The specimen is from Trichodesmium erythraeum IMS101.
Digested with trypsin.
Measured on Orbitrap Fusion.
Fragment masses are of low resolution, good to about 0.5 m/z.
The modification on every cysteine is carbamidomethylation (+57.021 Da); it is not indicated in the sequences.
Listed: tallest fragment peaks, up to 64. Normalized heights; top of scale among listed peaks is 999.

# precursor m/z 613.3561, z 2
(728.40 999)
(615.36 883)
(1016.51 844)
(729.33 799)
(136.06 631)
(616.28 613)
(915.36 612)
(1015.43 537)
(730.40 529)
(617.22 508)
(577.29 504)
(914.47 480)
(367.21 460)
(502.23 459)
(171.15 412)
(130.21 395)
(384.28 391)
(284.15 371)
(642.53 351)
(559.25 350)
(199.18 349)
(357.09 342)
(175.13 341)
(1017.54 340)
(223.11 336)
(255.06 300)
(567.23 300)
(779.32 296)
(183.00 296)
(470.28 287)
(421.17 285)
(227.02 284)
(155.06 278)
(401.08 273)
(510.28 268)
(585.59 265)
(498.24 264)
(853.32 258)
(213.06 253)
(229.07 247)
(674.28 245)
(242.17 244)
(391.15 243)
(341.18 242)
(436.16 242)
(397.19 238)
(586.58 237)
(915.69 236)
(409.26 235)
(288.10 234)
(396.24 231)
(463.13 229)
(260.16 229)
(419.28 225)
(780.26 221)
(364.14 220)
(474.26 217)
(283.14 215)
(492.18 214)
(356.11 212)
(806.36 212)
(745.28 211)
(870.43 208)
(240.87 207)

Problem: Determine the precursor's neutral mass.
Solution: Neutral mass: 1224.698 Da; formula: (m/z − 1.00728) × 2.

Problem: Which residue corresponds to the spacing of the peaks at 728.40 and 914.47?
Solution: A difference of 186.07 is observed; it matches tryptophan (W), residue mass 186.08.

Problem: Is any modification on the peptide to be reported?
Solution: None to report.

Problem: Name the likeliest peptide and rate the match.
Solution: LPTWLINNVR
Conf.: very strong, 99%
Close rivals: none

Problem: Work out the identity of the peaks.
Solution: y1 = 175.13 | a3 = 284.15 | a4 = 470.28 | b4 = 498.24 | y4 = 502.23 | y5 = 615.36 | y6 = 728.40 | y7 = 914.47 | y8 = 1015.43

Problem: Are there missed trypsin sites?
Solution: None present.

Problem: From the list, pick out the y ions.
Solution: y1, y4, y5, y6, y7 and y8.